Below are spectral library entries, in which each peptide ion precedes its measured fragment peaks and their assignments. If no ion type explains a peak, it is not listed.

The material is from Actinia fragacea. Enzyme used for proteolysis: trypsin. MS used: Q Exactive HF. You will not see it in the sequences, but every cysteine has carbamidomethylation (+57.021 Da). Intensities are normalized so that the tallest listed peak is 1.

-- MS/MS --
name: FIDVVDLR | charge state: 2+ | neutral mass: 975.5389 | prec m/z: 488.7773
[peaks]
112.087 | 0.02 <immonium R-17>
120.081 | 1.00 <immonium F>
158.092 | 0.04 <y1-17>
175.119 | 0.17 <y1>
187.107 | 0.06 <internal-DV-28>
201.123 | 0.03 <internal-ID-28>
215.102 | 0.05 <internal-DV>
229.118 | 0.05 <internal-ID>
233.164 | 0.86 <a2>
261.159 | 0.12 <b2>
271.175 | 0.04 <y2-17>
288.202 | 0.83 <y2>
314.171 | 0.02 <internal-DVV>
328.186 | 0.02 <internal-IDV>
376.186 | 0.12 <b3>
386.202 | 0.03 <y3-17>
403.229 | 0.06 <y3>
429.197 | 0.04 <internal-DVVD>
485.271 | 0.01 <y4-17>
502.297 | 0.11 <y4>
601.365 | 0.23 <y5>
699.365 | 0.02 <y6-17>
716.391 | 0.95 <y6>
829.474 | 0.09 <y7>
Probability: 99%

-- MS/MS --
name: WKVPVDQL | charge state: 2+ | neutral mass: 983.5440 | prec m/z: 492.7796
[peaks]
101.071 | 0.94 <immonium Q>
132.102 | 0.51 <y1>
159.091 | 1.00 <immonium W>
242.148 | 0.34 <y2-18>
243.134 | 0.63 <y2-17>
298.155 | 0.64 <b2-17>
315.181 | 0.43 <b2>
354.688 | 0.31 <b6-17^2>
358.159 | 0.30 <y3-17>
396.238 | 0.10 <b3-18>
397.222 | 0.22 <b3-17>
414.248 | 0.71 <b3>
511.298 | 0.09 <b4>
554.280 | 0.20 <y5-17>
571.305 | 0.41 <y5>
610.368 | 0.17 <b5>
725.395 | 0.18 <b6>
853.456 | 0.14 <b7>
Probability: 99%